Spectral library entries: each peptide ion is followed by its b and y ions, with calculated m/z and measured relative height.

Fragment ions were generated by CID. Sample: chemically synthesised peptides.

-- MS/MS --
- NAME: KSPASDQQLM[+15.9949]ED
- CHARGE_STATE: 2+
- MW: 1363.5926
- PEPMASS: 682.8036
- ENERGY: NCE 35
m/z (Th)	int	Annotation
216.13	9	b2
263.09	9	y2
384.22	10	b4
410.12	41	y3
471.26	12	b5
478.25	2	b9++
523.21	24	y4
551.76	31	b10++
586.28	26	b6
616.28	100	b11++
651.27	40	y5
714.34	20	b7
779.32	14	y6
842.40	43	b8
894.35	14	y7
955.48	84	b9
981.38	22	y8
1052.42	2	y9
1102.52	67	b10
1149.47	49	y10
1236.50	3	y11

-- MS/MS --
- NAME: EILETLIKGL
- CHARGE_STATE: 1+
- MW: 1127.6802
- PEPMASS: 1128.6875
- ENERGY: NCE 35
m/z (Th)	int	Annotation
317.22	2	y3
356.22	12	b3
430.30	8	y4
485.26	6	b4
543.39	6	y5
586.31	28	b5
644.43	8	y6
699.39	100	b6
773.48	5	y7
812.48	60	b7
886.56	7	y8
940.57	5	b8
997.59	59	b9
999.64	4	y9

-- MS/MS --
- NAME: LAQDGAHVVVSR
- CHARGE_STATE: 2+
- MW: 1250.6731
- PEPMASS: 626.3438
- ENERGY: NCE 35
m/z (Th)	int	Annotation
185.13	4	b2
262.15	16	y2
313.19	8	b3
348.71	4	y6++
361.22	22	y3
412.74	14	y8++
428.21	20	b4
460.29	46	y4
470.25	26	y9++
485.24	2	b5
495.77	2	b10++
534.28	78	y10++
539.29	8	b11++
556.27	6	b6
559.36	28	y5
569.80	66	y11++
693.33	10	b7
696.42	36	y6
767.45	20	y7
792.40	28	b8
824.47	50	y8
891.47	22	b9
939.50	100	y9
990.54	20	b10
1067.56	10	y10
1077.57	4	b11

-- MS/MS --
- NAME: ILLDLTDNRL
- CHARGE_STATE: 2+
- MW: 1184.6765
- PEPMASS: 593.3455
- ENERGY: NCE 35
m/z (Th)	int	Annotation
227.18	42	b2
288.20	3	y2
340.26	12	b3
402.25	22	y3
455.29	37	b4
480.26	37	y8++
517.27	38	y4
527.80	74	b9++
536.80	10	y9++
568.37	32	b5
618.32	77	y5
669.42	13	b6
731.40	29	y6
784.45	14	b7
846.43	58	y7
898.49	1	b8
959.52	100	y8
1054.59	2	b9
1072.60	6	y9

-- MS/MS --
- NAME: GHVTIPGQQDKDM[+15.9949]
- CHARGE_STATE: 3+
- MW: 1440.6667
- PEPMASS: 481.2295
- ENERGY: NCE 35
m/z (Th)	int	Annotation
166.05	1	y1
195.09	3	b2
281.08	4	y2
294.16	8	b3
303.17	11	b6++
326.63	21	y5++
331.68	7	b7++
390.66	20	y6++
395.20	6	b4
395.71	100	b8++
409.18	13	y3
419.17	3	y7++
459.74	83	b9++
467.70	79	y8++
508.29	99	b5
517.26	8	b10++
524.20	53	y4
574.77	13	y10++
581.30	7	b11++
605.34	8	b6
624.30	5	y11++
638.82	14	b12++
652.26	97	y5
662.36	19	b7
780.32	2	y6
790.42	16	b8
837.34	4	y7

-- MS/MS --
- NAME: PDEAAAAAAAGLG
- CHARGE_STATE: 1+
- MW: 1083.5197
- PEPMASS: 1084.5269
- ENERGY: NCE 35
m/z (Th)	int	Annotation
413.17	3	b4
484.20	3	b5
555.24	5	b6
626.28	7	b7
697.32	14	b8
768.35	24	b9
839.39	35	b10
896.41	38	b11
1009.49	100	b12